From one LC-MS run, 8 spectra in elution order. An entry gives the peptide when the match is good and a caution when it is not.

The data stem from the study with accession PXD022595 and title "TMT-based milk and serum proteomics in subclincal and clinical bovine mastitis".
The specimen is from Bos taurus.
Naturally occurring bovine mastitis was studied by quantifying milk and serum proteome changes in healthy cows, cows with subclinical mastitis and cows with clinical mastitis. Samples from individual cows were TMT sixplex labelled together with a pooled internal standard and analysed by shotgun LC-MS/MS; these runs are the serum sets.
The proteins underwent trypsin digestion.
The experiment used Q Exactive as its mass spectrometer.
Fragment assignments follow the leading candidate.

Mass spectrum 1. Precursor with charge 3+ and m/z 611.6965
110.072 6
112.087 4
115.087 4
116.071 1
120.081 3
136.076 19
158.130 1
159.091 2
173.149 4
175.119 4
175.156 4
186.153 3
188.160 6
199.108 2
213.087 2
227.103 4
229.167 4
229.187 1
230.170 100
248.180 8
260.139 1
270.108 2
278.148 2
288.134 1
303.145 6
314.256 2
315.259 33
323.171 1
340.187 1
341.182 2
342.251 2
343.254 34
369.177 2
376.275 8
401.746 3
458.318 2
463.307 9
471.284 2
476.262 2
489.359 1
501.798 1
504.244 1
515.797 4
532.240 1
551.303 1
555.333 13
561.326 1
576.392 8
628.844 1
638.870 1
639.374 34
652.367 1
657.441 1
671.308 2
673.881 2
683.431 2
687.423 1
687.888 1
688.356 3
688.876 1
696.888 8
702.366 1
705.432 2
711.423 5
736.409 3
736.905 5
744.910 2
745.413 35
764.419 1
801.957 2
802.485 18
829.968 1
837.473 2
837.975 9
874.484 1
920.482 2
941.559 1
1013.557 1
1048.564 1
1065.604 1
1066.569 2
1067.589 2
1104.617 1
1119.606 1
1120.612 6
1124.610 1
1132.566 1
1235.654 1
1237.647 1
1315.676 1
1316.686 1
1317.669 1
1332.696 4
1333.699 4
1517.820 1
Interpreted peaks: 376.275 (y1), 463.307 (y2), 576.392 (y3), 705.432 (y4), 802.485 (y5), 401.746 (y5(2+)), 561.326 (y7(2+)), 639.374 (y9(2+)), 696.888 (y10(2+)), 745.413 (y11(2+)), 343.254 (b1), 555.333 (b3), 711.423 (b5), 874.484 (b6), 515.797 (b7(2+)), 628.844 (b9(2+)), 687.423 (y4-H2O), 941.559 (y6-NH3), 471.284 (y6-NH3(2+)), 1104.617 (y7-NH3), 687.888 (y10-H2O(2+)), 736.409 (y11-H2O(2+)), 736.905 (y11-NH3(2+)), 1013.557 (b7-NH3), 315.259 (a1), 683.431 (a5), 199.108 (int(PE-CO)), 213.087 (int(PN[+0.9840])), 227.103 (int(PE)), 270.108 (int(PN[+0.9840]G)), 340.187 (int(PEL)), 369.177 (int(PN[+0.9840]GV)), 476.262 (int(GVYR)), 532.240 (int(PN[+0.9840]GVY)), 112.087 (imm R-NH3), 136.076 (imm Y), 230.170 (tag ion)
Top candidate: [+229.1629]-IPN[+0.9840]GVYRPELSK[+229.1629] via the M+1 peak
How sure: 90%
Also possible: nothing close
Monoisotopic mass: 1831.0609 Da
Bond coverage: 10 of 11

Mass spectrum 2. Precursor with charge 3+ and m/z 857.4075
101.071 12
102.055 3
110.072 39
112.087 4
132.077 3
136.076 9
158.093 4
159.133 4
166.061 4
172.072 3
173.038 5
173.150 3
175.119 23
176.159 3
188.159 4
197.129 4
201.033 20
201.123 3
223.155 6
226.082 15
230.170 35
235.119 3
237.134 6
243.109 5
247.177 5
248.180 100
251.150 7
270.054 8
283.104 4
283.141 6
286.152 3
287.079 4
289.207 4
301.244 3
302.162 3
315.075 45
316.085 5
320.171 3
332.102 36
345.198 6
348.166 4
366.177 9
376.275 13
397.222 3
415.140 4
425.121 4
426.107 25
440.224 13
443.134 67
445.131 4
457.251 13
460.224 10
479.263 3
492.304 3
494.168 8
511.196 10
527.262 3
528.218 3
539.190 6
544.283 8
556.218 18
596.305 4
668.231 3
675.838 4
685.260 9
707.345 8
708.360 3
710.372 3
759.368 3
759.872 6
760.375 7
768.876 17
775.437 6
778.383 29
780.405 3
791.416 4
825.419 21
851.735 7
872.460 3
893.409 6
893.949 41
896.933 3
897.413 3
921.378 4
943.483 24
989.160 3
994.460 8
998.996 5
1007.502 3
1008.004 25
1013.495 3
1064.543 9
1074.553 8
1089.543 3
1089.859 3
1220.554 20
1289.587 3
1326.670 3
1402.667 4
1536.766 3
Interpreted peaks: 175.119 (y1), 457.251 (y4), 544.283 (y5), 707.345 (y6), 778.383 (y7), 893.409 (y8), 994.460 (y9), 1220.554 (y11), 1013.495 (b7), 675.838 (b10(2+)), 896.933 (b14(2+)), 158.093 (y1-NH3), 286.152 (y2-NH3), 440.224 (y4-NH3), 527.262 (y5-NH3), 760.375 (y7-H2O), 1289.587 (y12-H2O), 1402.667 (y13-H2O), 851.735 (precursor-NH3(3+)), 283.104 (int(GN[-17.0265]Q)), 283.141 (int(PGQ)), 348.166 (int(EVH-H2O)), 366.177 (int(EVH)), 479.263 (int(LEVH)), 101.071 (imm Q), 102.055 (imm E), 110.072 (imm H), 112.087 (imm R-NH3), 136.076 (imm Y), 230.170 (tag ion)
Top candidate: [+229.1629]-C[+57.0215]GN[-17.0265]QLEVHLSPETDAYSPGQR
How sure: 25%
Also possible: [+229.1629]-C[+57.0215]GNQ[-17.0265]LEVHLSPETDAYSPGQR (prob. 10%)
The site of the modification is ambiguous.

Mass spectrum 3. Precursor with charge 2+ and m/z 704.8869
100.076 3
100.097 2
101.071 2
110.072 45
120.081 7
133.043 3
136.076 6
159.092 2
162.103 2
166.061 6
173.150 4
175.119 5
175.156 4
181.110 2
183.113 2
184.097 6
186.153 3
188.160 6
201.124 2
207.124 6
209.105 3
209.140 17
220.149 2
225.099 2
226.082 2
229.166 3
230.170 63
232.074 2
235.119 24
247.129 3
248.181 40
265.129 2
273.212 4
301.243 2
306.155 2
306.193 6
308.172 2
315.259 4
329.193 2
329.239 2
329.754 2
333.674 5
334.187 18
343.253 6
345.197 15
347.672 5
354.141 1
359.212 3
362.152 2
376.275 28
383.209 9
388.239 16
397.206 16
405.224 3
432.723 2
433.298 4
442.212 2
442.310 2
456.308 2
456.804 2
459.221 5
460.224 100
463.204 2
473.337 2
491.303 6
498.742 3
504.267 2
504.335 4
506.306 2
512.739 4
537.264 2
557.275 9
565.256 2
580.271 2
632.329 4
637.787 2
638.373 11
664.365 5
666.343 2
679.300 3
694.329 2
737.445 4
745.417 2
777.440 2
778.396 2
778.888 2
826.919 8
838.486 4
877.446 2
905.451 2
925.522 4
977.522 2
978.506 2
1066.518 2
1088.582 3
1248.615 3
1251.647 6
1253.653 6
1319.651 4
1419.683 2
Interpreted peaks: 376.275 (y1), 433.298 (y2), 504.335 (y3), 664.365 (y4), 777.440 (y5), 1066.518 (y7), 343.253 (b1), 632.329 (b3), 745.417 (b4), 905.451 (b5), 315.259 (a1), 877.446 (a5), 133.043 (imm C(cam)), 230.170 (tag ion)
Top candidate: [+229.1629]-LC[+57.0215]Q[+0.9840]LC[+57.0215]AGK[+229.1629]
How sure: 75%
Also possible: nothing close

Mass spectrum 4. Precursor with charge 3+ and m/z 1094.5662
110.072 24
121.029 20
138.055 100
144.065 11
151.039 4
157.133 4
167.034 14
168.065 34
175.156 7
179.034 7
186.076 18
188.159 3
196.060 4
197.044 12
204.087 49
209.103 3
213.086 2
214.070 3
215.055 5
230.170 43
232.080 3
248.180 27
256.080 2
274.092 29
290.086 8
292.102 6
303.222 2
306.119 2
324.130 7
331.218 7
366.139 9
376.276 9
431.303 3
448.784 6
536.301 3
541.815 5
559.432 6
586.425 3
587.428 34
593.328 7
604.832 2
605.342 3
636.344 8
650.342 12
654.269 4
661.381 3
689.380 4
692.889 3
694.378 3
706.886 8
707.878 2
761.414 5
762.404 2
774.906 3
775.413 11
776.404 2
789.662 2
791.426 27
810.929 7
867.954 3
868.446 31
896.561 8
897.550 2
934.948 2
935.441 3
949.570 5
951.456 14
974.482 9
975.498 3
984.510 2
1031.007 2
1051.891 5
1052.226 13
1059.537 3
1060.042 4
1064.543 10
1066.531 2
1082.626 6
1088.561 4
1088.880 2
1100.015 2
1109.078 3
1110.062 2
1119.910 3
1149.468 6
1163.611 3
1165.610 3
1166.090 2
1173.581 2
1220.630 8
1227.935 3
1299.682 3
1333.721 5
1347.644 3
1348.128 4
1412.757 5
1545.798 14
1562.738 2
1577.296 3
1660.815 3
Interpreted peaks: 376.276 (y1), 536.301 (y2), 593.328 (y3), 694.378 (y4), 791.426 (y5), 951.456 (y6), 1064.543 (y7), 1163.611 (y8), 1220.630 (y9), 1333.721 (y10), 1545.798 (y12), 1660.815 (y13), 1347.644 (y23(2+)), 587.428 (b1), 896.561 (b4), 448.784 (b4(2+)), 1082.626 (b6), 541.815 (b6(2+)), 1299.682 (b8), 650.342 (b8(2+)), 1412.757 (b9), 706.886 (b9(2+)), 775.413 (b10(2+)), 810.929 (b11(2+)), 868.446 (b12(2+)), 974.482 (b14(2+)), 1059.537 (b16(2+)), 1109.078 (b17(2+)), 1165.610 (b18(2+)), 559.432 (a1), 1088.561 (precursor-NH3(3+)), 324.130 (int(HAD)), 110.072 (imm H), 230.170 (tag ion), 1060.042 (b16(2+)+i)
Top candidate: [+229.1629]-K[+229.1629]PPDADGC[+57.0215]LHADPDLGVLC[+57.0215]PTGC[+57.0215]K[+229.1629] via the M+1 peak
How sure: 99%
Also possible: nothing close
Monoisotopic mass: 3279.6659 Da
Bond coverage: 18 of 23
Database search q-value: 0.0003

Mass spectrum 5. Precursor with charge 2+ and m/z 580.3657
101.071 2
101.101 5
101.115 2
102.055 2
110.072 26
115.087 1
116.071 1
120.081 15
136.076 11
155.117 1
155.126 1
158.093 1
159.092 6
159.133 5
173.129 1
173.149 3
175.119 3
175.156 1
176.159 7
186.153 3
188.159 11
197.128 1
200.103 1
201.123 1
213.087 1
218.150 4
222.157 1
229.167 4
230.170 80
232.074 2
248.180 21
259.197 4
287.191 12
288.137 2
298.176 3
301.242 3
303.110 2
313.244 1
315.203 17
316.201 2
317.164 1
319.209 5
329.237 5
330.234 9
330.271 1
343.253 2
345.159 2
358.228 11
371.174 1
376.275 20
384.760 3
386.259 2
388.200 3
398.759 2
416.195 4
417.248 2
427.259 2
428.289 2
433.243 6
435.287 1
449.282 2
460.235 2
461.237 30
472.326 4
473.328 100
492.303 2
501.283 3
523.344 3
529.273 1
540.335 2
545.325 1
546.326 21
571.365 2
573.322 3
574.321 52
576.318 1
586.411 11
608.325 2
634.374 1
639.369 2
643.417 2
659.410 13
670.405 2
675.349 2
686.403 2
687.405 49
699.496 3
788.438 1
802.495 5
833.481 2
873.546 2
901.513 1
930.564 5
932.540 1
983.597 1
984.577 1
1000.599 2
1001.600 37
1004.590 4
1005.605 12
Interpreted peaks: 376.275 (y1), 473.328 (y2), 586.411 (y3), 699.496 (y4), 873.546 (y6), 287.191 (b1), 358.228 (b2), 461.237 (b3), 574.321 (b4), 687.405 (b5), 259.197 (a1), 330.234 (a2), 433.243 (a3), 546.326 (a4), 659.410 (a5), 571.365 (precursor-H2O(2+)), 288.137 (int(ACL)), 230.170 (tag ion)
Top candidate: [+229.1629]-GACLLPK[+229.1629]
How sure: 98%
Also possible: nothing close
Monoisotopic mass: 1158.7200 Da
Bond coverage: 6 of 6

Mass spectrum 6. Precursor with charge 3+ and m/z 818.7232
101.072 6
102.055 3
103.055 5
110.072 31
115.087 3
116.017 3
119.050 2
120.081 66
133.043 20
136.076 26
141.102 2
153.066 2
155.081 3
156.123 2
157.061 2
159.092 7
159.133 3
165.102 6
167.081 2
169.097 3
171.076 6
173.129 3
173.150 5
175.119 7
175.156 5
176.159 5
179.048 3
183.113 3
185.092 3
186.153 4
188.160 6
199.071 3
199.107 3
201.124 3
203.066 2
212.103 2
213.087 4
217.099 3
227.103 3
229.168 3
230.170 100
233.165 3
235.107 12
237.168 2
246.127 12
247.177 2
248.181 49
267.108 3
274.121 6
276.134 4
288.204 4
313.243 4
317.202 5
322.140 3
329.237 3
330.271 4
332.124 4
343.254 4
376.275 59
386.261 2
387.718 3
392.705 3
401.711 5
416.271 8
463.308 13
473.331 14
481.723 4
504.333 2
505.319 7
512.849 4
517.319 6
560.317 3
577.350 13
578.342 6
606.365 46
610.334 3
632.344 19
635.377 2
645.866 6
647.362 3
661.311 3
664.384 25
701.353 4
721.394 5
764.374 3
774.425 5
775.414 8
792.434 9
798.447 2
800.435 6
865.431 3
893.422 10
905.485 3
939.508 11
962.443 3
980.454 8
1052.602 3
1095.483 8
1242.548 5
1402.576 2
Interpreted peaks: 376.275 (y1), 463.308 (y2), 577.350 (y3), 664.384 (y4), 792.434 (y5), 939.508 (y6), 1052.602 (y7), 317.202 (b1), 416.271 (b2), 517.319 (b3), 632.344 (b4), 893.422 (b6), 980.454 (b7), 1095.483 (b8), 1242.548 (b9), 1402.576 (b10), 647.362 (y4-NH3), 774.425 (y5-H2O), 775.414 (y5-NH3), 387.718 (y5-H2O(2+)), 962.443 (b7-H2O), 865.431 (a6), 101.072 (imm Q), 120.081 (imm F), 133.043 (imm C(cam)), 230.170 (tag ion)
Top candidate: [+229.1629]-SVTDC[+57.0215]TSN[+0.9840]FC[+57.0215]LFQSNSK[+229.1629]
How sure: 99%
Also possible: nothing close
Monoisotopic mass: 2453.1609 Da
Bond coverage: 15 of 16
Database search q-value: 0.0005

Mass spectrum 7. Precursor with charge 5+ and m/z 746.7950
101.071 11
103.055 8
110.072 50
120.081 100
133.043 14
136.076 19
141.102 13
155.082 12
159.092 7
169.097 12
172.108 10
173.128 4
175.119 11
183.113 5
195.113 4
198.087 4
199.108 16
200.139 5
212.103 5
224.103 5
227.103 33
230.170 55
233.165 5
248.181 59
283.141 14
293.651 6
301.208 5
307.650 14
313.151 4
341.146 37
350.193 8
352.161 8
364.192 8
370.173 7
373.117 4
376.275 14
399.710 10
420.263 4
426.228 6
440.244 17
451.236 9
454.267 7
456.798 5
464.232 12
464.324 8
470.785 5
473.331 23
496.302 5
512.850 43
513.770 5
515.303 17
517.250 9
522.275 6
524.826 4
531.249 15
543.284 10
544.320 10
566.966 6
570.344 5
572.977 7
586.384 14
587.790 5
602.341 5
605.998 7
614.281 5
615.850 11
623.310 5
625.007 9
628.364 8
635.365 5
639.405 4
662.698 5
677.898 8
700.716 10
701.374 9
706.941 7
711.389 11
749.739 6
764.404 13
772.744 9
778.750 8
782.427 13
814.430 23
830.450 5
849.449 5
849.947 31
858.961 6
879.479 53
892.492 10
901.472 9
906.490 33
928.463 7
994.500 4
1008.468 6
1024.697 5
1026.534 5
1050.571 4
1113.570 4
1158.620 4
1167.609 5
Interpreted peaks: 175.119 (y1), 496.302 (y4), 711.389 (y6), 782.427 (y7), 879.479 (y8), 440.244 (y8(2+)), 1113.570 (y10), 522.275 (b2), 635.365 (b3), 764.404 (b4), 901.472 (b5), 451.236 (b5(2+)), 531.249 (b6(2+)), 587.790 (b7(2+)), 623.310 (b8(2+)), 858.961 (b10(2+)), 572.977 (b10(3+)), 605.998 (b11(3+)), 625.007 (b12(3+)), 662.698 (b13(3+)), 1050.571 (b14(2+)), 700.716 (b14(3+)), 749.739 (b15(3+)), 1167.609 (b16(2+)), 778.750 (b16(3+)), 849.947 (b10-H2O(2+)), 1158.620 (b16-H2O(2+)), 283.141 (int(PGQ)), 370.173 (int(SPGQ)), 101.071 (imm Q), 110.072 (imm H), 120.081 (imm F), 133.043 (imm C(cam)), 136.076 (imm Y), 230.170 (tag ion)
Top candidate: [+229.1629]-YEIEHC[+57.0215]LANK[+229.1629]VGLNFSPGQSFPASQAHLR via the M+1 peak
How sure: 98%
Also possible: nothing close
Monoisotopic mass: 3727.9299 Da
Bond coverage: 20 of 28
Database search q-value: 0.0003

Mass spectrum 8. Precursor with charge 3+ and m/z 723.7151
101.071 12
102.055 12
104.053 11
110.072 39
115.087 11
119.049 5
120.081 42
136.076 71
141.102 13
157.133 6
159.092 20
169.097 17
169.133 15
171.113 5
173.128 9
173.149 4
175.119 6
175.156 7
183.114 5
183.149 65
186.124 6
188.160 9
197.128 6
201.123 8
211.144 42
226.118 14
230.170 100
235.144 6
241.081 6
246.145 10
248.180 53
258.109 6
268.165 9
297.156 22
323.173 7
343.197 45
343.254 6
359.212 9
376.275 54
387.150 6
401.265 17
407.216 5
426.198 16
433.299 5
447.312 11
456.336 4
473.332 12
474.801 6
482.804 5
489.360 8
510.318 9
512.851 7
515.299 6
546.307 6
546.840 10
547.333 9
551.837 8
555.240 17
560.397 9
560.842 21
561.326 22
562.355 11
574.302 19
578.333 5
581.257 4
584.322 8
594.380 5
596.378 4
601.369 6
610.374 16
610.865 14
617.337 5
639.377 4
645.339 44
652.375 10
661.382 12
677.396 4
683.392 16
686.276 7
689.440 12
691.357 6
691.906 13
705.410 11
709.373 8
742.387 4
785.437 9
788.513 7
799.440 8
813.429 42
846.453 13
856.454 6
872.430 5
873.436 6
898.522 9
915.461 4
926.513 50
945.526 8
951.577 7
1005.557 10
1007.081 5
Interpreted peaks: 246.145 (y3), 343.197 (y4), 359.212 (b1), 574.302 (b3), 645.339 (b4), 742.387 (b5), 813.429 (b6), 926.513 (b7), 1005.557 (b8-H2O), 546.307 (a3), 785.437 (a6), 898.522 (a7), 101.071 (imm Q), 102.055 (imm E), 104.053 (imm M), 230.170 (tag ion)
Top candidate: [+229.1629]-ESQAPALPAQEEM[+15.9949]PVPLGG via the M+3 peak
How sure: 65%
Also possible: [+229.1629]-ESQAPALPAQEEMP[+15.9949]VPLGG via the M+3 peak (prob. 5%)
The site of the modification is ambiguous.